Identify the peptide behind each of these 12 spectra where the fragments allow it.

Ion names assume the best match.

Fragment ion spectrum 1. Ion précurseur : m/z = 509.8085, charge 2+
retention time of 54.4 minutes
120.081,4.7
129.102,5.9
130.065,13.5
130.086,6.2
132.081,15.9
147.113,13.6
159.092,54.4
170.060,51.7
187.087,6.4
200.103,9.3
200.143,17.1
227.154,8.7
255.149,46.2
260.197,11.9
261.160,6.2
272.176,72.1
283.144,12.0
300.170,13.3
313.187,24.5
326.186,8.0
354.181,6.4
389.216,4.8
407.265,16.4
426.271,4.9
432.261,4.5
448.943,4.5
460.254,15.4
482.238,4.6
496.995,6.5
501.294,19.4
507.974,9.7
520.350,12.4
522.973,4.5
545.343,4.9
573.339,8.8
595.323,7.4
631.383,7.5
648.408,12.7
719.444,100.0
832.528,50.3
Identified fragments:
719.444 y6
272.176 a2
159.092 W immonium
832.528 y7
313.187 internal LAQ
501.294 prec-NH3++
407.265 y3
460.254 internal AQLF
147.113 y1
300.170 b2
648.408 y5
520.350 y4
260.197 y2
200.103 internal AQ
631.383 y5-NH3
595.323 b5-NH3
130.086 y1-NH3
261.160 internal LF
129.102 y1-H2O
426.271 internal LAQL
389.216 internal QLF
120.081 F immonium
482.238 b4-NH3
Rank 1: WLAQLFIK
Confidence in the match: 0.99
Close rivals: none close

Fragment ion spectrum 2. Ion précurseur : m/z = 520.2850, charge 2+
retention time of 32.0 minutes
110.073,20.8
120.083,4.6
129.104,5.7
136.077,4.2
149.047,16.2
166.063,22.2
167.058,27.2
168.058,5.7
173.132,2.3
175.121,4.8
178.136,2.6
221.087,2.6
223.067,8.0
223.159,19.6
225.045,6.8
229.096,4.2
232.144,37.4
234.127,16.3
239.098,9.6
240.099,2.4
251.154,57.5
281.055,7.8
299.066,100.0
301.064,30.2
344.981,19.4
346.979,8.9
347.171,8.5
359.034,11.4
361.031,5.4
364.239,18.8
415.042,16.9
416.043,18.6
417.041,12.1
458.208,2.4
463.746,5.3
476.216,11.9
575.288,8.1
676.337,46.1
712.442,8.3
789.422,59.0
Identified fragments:
789.422 y7
251.154 b2
676.337 y6
232.144 y2
110.073 H immonium
223.159 a2
364.239 b3
476.216 y4
347.171 y3
575.288 y5
463.746 y8++
175.121 y1
458.208 y4-H2O
Rank 1: IHITVEDGR
Confidence in the match: 0.99
Close rivals: none close

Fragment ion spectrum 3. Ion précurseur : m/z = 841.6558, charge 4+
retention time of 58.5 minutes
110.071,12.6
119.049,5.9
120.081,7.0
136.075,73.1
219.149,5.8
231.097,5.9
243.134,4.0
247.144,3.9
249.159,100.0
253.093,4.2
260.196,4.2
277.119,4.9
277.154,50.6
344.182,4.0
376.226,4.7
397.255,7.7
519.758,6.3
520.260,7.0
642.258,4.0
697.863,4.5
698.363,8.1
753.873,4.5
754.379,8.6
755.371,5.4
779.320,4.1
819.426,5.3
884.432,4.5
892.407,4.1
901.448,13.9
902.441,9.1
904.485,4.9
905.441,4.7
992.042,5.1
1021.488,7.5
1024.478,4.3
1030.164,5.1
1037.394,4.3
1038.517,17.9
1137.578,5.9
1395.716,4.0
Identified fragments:
249.159 a2
136.075 Y immonium
277.154 b2
1038.517 y8
901.448 y7
110.071 H immonium
754.379 y6
397.255 y3
1021.488 y8-NH3
120.081 F immonium
520.260 y8++ 13C
519.758 y8++
1137.578 y9
219.149 internal VF-CO
277.119 internal FE
376.226 b3
884.432 y7-NH3
753.873 y13-NH3++
697.863 y12++
260.196 y2
253.093 internal DH
243.134 internal LE
247.144 internal VF
Rank 1: YLVFEYMDHDLMGLLESGLVHFNENHIK
Confidence in the match: 0.90
Close rivals: none close

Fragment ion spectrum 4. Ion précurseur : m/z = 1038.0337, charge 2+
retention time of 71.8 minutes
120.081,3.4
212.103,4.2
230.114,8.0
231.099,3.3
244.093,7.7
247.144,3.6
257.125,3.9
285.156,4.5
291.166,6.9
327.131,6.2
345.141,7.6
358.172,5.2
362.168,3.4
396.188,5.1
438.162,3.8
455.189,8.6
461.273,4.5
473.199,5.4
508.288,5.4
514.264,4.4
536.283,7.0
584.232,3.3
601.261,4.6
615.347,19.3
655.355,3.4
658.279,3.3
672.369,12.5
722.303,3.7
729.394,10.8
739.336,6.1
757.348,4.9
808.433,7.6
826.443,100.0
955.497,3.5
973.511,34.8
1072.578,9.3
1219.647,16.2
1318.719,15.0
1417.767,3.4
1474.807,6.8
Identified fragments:
826.443 y10
973.511 y11
615.347 y7
1219.647 y13
1318.719 y14
672.369 y8
729.394 y9
1072.578 y12
455.189 b5-H2O
230.114 internal TQ
244.093 b3
345.141 b4
808.433 y10-H2O
291.166 y3
1474.807 y16
327.131 b4-H2O
739.336 b8-H2O
473.199 b5
358.172 internal TQQ
757.348 b8
601.261 b6
461.273 y5
285.156 internal QGV
212.103 internal PGG
257.125 internal QQ
247.144 internal VF
955.497 y11-H2O
120.081 F immonium
231.099 internal ET
658.279 b7
584.232 b6-NH3
Rank 1: GGETQQGVVFVFPGGPGGLGSK
Confidence in the match: 0.99
Close rivals: none close

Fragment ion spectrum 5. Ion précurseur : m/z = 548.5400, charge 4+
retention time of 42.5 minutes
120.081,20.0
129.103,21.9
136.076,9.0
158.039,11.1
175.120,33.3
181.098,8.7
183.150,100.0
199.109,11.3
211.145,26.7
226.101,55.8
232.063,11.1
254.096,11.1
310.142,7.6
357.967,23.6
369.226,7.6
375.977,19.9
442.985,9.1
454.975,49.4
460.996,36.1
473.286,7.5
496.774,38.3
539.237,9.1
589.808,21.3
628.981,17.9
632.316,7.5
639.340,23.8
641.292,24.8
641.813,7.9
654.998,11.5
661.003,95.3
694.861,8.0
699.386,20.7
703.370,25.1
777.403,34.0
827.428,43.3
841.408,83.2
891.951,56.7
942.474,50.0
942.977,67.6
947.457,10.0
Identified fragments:
183.150 a2
661.003 y17+++
942.977 y16++ 13C
891.951 y15++
942.474 y16++
827.428 y14++
496.774 y8++
175.120 y1
211.145 b2
703.370 y12++
639.340 b6
589.808 y10++
699.386 y6
120.081 F immonium
199.109 internal PT
181.098 internal PT-H2O
694.861 y12-NH3++
473.286 y4
Rank 1: PIPTETFQVADRHPEVAQR
Confidence in the match: 0.99
Close rivals: none close

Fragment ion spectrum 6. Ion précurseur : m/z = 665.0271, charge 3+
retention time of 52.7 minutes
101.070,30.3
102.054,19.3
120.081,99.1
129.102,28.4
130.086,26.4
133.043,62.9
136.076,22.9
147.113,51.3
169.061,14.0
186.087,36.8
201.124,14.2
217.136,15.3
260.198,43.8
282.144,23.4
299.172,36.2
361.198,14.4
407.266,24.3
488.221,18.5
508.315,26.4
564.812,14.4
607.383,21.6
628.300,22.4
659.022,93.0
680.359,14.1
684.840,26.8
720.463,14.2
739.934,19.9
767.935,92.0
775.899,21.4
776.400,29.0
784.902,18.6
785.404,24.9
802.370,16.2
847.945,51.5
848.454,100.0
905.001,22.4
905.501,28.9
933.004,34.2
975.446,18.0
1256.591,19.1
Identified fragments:
848.454 y14++ 13C
120.081 F immonium
659.022 prec-H2O+++
767.935 y13++
133.043 C(cam) immonium
847.945 y14++
147.113 y1
260.198 y2
186.087 b2
299.172 b3
933.004 y16++
101.070 a1
129.102 y1-H2O
684.840 b12-H2O++
130.086 y1-NH3
508.315 y4
785.404 b14-H2O++ 13C
407.266 y3
282.144 b3-NH3
628.300 b11-H2O++
607.383 y5
102.054 E immonium
784.902 b14-H2O++
802.370 b7-NH3
361.198 internal GFR
720.463 y6
201.124 internal VT
169.061 b2-NH3
Rank 1: QGLC[+57.0215]GFRPVEEIVTFLK
Confidence in the match: 0.99
Close rivals: none close

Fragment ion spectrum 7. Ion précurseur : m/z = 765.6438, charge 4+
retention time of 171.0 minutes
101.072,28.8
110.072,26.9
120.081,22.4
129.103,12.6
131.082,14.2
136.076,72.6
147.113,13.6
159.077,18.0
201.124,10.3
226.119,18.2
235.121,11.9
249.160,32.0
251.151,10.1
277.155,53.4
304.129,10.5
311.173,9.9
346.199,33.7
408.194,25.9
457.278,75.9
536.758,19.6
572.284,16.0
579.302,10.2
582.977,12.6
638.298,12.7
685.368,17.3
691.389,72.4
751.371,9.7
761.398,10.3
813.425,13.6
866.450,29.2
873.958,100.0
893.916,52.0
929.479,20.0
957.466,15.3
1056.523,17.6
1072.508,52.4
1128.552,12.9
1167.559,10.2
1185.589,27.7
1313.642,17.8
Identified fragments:
873.958 y15++
457.278 y4
136.076 Y immonium
691.389 y6
277.155 internal YI
346.199 y6++
249.160 internal YI-CO
101.072 Q immonium
110.072 H immonium
120.081 F immonium
226.119 internal PQ
147.113 y1
582.977 y15+++
129.103 y1-H2O
235.121 internal PH
761.398 y13++
251.151 internal IH
311.173 internal PNV
Rank 1: [+43.0058]-SYIHLQGSDLRPQFHQFTAVPHPNVK
Confidence in the match: 0.60
Close rivals: none close

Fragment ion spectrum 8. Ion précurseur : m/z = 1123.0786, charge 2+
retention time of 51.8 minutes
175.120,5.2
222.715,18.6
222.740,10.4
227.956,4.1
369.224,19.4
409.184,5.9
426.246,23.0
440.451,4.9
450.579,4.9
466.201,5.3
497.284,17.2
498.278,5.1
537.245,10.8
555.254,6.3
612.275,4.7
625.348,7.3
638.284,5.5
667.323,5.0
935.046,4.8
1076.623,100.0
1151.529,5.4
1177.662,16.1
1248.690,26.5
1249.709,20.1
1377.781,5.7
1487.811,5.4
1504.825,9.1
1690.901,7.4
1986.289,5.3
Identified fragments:
1076.623 y11
426.246 y4
369.224 y3
497.284 y5
1177.662 y12
537.245 b8-H2O
1504.825 y15
625.348 y6
555.254 b8
409.184 b6-H2O
1487.811 y15-NH3
466.201 b7-H2O
175.120 y1
612.275 b9
Rank 1: GAGSGPGAGQQQATPGALLQAGPPR picked at isotope +1
Confidence in the match: 0.90
Close rivals: none close

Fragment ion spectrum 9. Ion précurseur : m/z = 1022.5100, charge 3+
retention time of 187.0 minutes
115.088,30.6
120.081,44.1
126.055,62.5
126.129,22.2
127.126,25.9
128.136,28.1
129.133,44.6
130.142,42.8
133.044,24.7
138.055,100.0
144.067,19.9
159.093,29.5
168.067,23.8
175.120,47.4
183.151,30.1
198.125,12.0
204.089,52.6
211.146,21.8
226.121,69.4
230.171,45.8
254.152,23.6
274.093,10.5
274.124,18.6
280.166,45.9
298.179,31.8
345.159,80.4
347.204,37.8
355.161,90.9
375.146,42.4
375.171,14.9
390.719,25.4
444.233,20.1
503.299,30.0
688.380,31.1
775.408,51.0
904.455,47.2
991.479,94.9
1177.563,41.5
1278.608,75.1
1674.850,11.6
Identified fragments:
991.479 y10
355.161 internal PQE
345.159 b3
1278.608 y12
775.408 y8
175.120 y1
904.455 y9
280.166 internal PLS-H2O
120.081 F immonium
1177.563 y11
347.204 y3
298.179 internal PLS
688.380 y7
503.299 y5
159.093 W immonium
133.044 C(cam) immonium
1674.850 y16
Rank 1: IAC[+57.0215]LVQGFFPQEPLSVTWSESGQGVTAR picked at isotope +1
Confidence in the match: 0.80
Close rivals: IAC[+57.0215]LVQ[+0.9840]GFFPQEPLSVTWSESGQGVTAR (confidence 0.05)

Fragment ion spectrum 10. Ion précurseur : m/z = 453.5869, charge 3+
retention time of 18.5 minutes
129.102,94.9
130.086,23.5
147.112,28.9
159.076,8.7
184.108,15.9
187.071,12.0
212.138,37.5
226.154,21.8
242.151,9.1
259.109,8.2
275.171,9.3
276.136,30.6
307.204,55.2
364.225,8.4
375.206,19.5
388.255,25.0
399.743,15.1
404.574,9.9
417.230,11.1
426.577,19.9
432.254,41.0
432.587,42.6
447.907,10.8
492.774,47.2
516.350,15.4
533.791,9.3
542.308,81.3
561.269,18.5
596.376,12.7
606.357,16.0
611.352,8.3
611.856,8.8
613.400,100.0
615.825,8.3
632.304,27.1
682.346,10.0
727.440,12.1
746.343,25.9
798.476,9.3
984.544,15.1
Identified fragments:
613.400 y5
129.102 y1-H2O
542.308 y10++
307.204 y5++
492.774 y9++
432.587 prec-CH4SO+++ 13C
432.254 prec-CH4SO+++
212.138 b2-CH4SO
276.136 b2
147.112 y1
632.304 b6
746.343 b7
388.255 y3
130.086 y1-NH3
226.154 internal PK
375.206 b3
561.269 b5
606.357 y11++
516.350 y4
984.544 y9
399.743 y7++
596.376 y5-NH3
727.440 y6
187.071 internal GE
447.907 prec-NH3+++
682.346 b7-CH4SO
404.574 y11+++
533.791 b10-H2O++
798.476 y7
275.171 y2
242.151 internal LQ
159.076 internal GE-CO
364.225 y6++
259.109 b2-NH3
Rank 1: M[+15.9949]KVGEANPKLQK
Confidence in the match: 0.99
Close rivals: none close

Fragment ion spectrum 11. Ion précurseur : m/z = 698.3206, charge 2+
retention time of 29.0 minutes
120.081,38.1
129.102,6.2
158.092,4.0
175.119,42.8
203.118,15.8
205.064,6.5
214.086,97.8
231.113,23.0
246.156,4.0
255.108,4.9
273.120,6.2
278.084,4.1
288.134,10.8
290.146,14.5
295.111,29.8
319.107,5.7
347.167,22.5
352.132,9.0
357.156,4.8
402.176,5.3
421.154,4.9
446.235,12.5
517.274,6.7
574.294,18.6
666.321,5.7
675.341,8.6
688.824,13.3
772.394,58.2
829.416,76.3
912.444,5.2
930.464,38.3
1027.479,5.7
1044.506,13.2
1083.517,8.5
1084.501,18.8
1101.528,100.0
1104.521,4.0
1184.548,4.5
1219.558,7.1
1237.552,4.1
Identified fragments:
1101.528 y12
829.416 y9
772.394 y8
175.119 y1
930.464 y10
120.081 F immonium
295.111 b2
231.113 b2-CH4SO
347.167 y3
1084.501 y12-NH3
574.294 y6
290.146 y2
1044.506 y11
446.235 y4
288.134 b3-CH4SO
352.132 b3
675.341 y7
1083.517 y12-H2O
517.274 y5
205.064 internal M[+15.9949]G
273.120 y2-NH3
666.321 prec-CH4SO++
319.107 internal M[+15.9949]GN
1027.479 y11-NH3
402.176 b4-CH4SO
912.444 y10-H2O
158.092 y1-NH3
Rank 1: FM[+15.9949]GNTGPTGAVGDR
Confidence in the match: 0.99
Close rivals: none close

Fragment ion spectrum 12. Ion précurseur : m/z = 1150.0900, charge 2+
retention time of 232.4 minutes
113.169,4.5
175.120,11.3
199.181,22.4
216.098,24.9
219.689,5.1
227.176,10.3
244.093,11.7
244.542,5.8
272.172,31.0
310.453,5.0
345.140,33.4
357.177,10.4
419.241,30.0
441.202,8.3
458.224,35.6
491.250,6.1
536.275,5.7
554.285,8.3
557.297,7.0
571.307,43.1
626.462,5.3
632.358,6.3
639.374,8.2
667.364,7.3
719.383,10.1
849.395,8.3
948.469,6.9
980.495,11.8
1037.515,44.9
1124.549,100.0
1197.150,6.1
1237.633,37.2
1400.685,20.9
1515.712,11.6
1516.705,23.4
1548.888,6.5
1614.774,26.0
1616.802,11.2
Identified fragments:
1124.549 y11
1037.515 y10
571.307 b5
1237.633 y12
458.224 internal ITNE
345.140 internal TNE
272.172 y2
419.241 y3
1614.774 y15
216.098 internal TN
1516.705 y14 13C
199.181 a2
1400.685 y13
980.495 y9
244.093 internal NE
1515.712 y14
175.120 y1
357.177 internal NEI
227.176 b2
719.383 y6
554.285 b5-NH3
667.364 b6-NH3
632.358 y5
491.250 internal IVDY
Rank 1: LITNEIVDYISGGGFSNVFPR picked at isotope +1
Confidence in the match: 0.90
Close rivals: none close

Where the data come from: organism=Homo sapiens. Tandem mass spectra were obtained by HCD.